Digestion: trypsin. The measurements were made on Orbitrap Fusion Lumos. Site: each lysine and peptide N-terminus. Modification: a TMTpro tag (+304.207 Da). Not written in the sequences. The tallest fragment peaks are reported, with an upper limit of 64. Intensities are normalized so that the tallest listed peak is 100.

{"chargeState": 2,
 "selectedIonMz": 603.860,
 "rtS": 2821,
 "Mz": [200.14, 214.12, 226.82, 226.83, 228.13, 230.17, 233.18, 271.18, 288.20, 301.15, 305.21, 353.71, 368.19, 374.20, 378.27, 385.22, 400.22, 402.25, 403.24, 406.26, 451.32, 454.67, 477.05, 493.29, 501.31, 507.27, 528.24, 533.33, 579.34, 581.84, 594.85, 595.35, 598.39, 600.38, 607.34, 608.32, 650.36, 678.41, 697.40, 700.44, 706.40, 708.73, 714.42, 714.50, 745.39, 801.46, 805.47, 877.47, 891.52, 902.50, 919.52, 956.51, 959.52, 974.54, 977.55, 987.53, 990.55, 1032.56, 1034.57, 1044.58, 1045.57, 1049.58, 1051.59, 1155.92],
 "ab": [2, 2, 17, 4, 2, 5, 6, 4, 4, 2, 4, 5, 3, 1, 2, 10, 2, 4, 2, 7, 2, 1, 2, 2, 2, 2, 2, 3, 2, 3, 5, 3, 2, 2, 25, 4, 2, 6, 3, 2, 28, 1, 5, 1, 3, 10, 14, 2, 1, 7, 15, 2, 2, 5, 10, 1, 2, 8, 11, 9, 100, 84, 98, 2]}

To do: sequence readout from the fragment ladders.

Precursor m/z = 603.860, charge = 2+, neutral mass = 1205.705 Da.

Reading from the C-terminal end, the y series starts at water plus a proton (19.018):
y2 288.20: +269.18 = a gap that fits L/I + R (order open)
y3 402.25: +114.05 = N
y4 501.31: +99.06 = V
y5 600.38: +99.07 = V
y6 714.42: +114.04 = N
y7 801.46: +87.04 = S
Interval from the last y ion to the full peptide (MH+): 405.25 = T with the terminal +304.21

b series, N-terminal residue first, counted from a proton (1.007):
b1 406.26: +405.25 = T with the terminal +304.21
b2 493.29: +87.03 = S
b3 607.34: +114.05 = N
b4 706.40: +99.06 = V
b5 805.47: +99.07 = V
b6 919.52: +114.05 = N
Spacing between the final b ion and MH+ minus water: 269.18 = a gap that fits L/I + R (order open)

Partial sequence: TSNVVN{269.18}.

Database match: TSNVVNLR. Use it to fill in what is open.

269.18: LR, 269.185 by calculation
The peptide's calculated mass is 1205.705 Da.

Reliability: 99%
What each peak is: 288.20 -> y2, 402.25 -> y3, 501.31 -> y4, 600.38 -> y5, 714.42 -> y6, 801.46 -> y7, 406.26 -> b1, 493.29 -> b2, 607.34 -> b3, 706.40 -> b4, 805.47 -> b5, 919.52 -> b6, 271.18 -> y2-NH3, 385.22 -> y3-NH3, 697.40 -> y6-NH3, 378.27 -> a1, 579.34 -> a3, 678.41 -> a4, 891.52 -> a6, 594.85 -> precursor-H2O++, 595.35 -> precursor-NH3++, 301.15 -> internal SNV, 400.22 -> internal SNVV, 305.21 -> cleaved tag